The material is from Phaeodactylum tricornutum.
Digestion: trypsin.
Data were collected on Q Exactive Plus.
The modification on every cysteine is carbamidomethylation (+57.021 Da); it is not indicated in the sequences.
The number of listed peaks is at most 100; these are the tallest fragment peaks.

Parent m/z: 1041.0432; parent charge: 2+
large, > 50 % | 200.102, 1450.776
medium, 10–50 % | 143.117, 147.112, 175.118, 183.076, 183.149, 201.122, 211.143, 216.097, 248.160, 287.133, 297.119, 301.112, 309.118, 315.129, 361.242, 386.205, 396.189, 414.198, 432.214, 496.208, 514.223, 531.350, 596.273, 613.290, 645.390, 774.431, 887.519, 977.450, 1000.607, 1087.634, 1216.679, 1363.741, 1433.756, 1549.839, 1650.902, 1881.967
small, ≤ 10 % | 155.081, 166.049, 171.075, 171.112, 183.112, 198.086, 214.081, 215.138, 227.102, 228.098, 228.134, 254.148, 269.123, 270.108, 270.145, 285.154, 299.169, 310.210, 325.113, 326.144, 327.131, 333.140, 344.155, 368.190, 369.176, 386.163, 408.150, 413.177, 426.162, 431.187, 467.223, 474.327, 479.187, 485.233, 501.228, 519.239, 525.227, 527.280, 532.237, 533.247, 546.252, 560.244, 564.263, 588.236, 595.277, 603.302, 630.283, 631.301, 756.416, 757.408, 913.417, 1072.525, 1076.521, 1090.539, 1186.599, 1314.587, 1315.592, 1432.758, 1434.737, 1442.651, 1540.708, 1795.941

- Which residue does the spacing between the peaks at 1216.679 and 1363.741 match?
  The difference is 147.062, which corresponds to phenylalanine (F), residue mass 147.068.

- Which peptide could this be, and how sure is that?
  AQSGSTVSFESLLENGLITK
Confidence: 99%
Runners-up: nothing close

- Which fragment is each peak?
  y13 at 1450.776 | b2 at 200.102 | y10 at 1087.634 | y6 at 645.390 | y11 at 1216.679 | y8 at 887.519 | y7 at 774.431 | y12 at 1363.741 | internal LENG at 414.198 | y2 at 248.160 | b2-NH3 at 183.076 | y14 at 1549.839 | internal GL-CO at 143.117 | y5 at 531.350 | y3 at 361.242 | b3 at 287.133 | y1 at 147.112 | y9 at 1000.607 | b6-H2O at 514.223 | y15 at 1650.902 | internal ENG at 301.112 | y18 at 1881.967 | internal QS at 216.097 | b7-H2O at 613.290 | y13-NH3 at 1433.756 | internal TV at 201.122 | internal NGL at 285.154 | b3-NH3 at 270.108 | b4 at 344.155 | internal SGST at 333.140 | y13-H2O at 1432.758 | y4 at 474.327 | b4-NH3 at 327.131 | b5-H2O at 413.177 | y7-H2O at 756.416 | b3-H2O at 269.123 | b5 at 431.187 | internal IT at 215.138 | b7 at 631.301 | internal GL at 171.112 | b6 at 532.237 | y7-NH3 at 757.408 | internal QS-H2O at 198.086 | internal TV-H2O at 183.112 | b4-H2O at 326.144

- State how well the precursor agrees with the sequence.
  With a calculated m/z of 1041.0417, the error comes to +1.5 ppm.